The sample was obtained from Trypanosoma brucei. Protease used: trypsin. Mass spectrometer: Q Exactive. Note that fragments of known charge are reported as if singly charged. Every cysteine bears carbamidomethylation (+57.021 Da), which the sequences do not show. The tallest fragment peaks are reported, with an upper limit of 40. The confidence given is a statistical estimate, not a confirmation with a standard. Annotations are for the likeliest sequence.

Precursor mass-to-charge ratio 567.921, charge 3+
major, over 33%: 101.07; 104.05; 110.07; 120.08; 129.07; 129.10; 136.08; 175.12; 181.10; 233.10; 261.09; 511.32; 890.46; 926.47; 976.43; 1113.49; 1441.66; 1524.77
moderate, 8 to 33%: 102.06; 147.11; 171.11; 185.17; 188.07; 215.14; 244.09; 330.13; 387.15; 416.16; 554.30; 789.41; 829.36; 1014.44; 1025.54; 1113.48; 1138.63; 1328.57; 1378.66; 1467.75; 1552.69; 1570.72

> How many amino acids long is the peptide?
13 residues long.

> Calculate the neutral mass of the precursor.
1700.741 Da, calculated as (m/z − 1.00728) × 3.

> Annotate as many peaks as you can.
175.12: y1 | 554.30: y4 | 829.36: y6 | 976.43: y7 | 1113.49: y8 | 1328.57: y10 | 1441.66: y11 | 1570.72: y12 | 261.09: b2 | 1552.69: y12-H2O | 233.10: a2 | 101.07: imm(Q) | 102.06: imm(E) | 104.05: imm(M) | 110.07: imm(H) | 120.08: imm(F)

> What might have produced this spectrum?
{"MELSQHFCDELHR": "almost certain"}

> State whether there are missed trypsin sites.
Zero missed sites.

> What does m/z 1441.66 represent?
The annotation at m/z 1441.66 is y11, which stands for the last 11 residues (LSQHFCDELHR), charge 1+.

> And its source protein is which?
Paraflagellar rod component (Tb06.4F7.140, Q586B2), residues 62 to 74.